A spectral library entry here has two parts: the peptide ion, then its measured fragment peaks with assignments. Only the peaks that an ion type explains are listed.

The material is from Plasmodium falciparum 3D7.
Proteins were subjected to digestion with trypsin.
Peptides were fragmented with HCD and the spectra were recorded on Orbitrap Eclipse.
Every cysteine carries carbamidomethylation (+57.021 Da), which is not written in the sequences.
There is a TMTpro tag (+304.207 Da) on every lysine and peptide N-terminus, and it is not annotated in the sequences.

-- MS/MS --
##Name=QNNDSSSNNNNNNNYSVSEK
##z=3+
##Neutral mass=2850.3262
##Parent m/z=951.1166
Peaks
136.076,88(Imm-Y) 229.093,271(int. NN) 305.215,274(tag ion) 343.136,92(int. NNN)
405.278,100(a1) 433.274,432(b1) 451.321,655(y1) 547.317,198(b2)
562.353,47(y2-H2O) 580.364,239(y2) 633.365,74(a3) 649.385,63(y3-H2O)
661.360,214(b3) 667.396,999(y3) 759.361,66(b4-NH3) 766.464,261(y4)
776.388,426(b4) 835.424,51(a5) 835.487,45(y5-H2O) 845.408,49(b5-H2O)
853.496,405(y5) 863.419,294(b5) 932.442,73(b6-H2O) 1016.560,80(y6)
1017.561,100(y6+i) 1019.473,80(b7-H2O) 1020.471,82(b7-H2O+i) 1037.482,94(b7)
1151.527,105(b8) 1248.554,58(b9-NH3) 1265.568,58(b9) 1266.570,73(b9+i)
Probability: 0.99